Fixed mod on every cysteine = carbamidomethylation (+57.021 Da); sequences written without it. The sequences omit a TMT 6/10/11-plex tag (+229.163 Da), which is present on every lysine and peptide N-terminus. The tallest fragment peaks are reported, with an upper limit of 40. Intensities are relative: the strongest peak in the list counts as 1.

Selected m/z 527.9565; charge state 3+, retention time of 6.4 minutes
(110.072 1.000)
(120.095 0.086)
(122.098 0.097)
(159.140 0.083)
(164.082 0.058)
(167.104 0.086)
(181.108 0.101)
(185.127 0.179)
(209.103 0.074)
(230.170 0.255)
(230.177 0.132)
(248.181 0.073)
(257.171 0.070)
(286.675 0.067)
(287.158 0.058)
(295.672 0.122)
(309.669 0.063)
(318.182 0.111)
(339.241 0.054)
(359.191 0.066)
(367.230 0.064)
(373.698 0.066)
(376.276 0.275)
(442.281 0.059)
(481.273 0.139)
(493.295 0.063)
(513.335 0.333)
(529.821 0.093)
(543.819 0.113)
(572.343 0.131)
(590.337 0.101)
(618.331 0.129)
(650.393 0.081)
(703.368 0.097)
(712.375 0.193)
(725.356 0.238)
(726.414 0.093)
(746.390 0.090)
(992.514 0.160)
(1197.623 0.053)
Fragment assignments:
ion	m/z
y1 +K	376.276
y2 +H	513.335
y2(2+)	257.171
y3 +H	650.393
b1 +H	367.230
b2 +N	481.273
b3 +H	618.331
b3(2+)	309.669
b4 +Q	746.390
b4(2+)	373.698
a3	590.337
imm(H)	110.072
tag ion	230.170
Ranking: {"HNHQWHHK": 0.99}
Mods: only the fixed ones
Chemical formula: C66[13C]8H106N22[15N]2O15
Calculated mass: 1580.8479 Da
Precursor error: -0.1 ppm
Matched intensity: 49%
Protein match: Zinc transporter ZIP10 (SLC39A10, Q9ULF5)
Protein positions: 639-646
Taxon: Homo sapiens
Observed mass: 1580.848 Da
Order not fixed by the main ion series: none

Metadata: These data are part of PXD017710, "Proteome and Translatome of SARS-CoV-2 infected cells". Species sampled: Homo sapiens. Experimental condition: run type: fraction series; material: cells; fraction: 6. Peptides were produced with trypsin as the protease. The mass spectrometer used was Q Exactive HF, with HCD as the fragmentation method.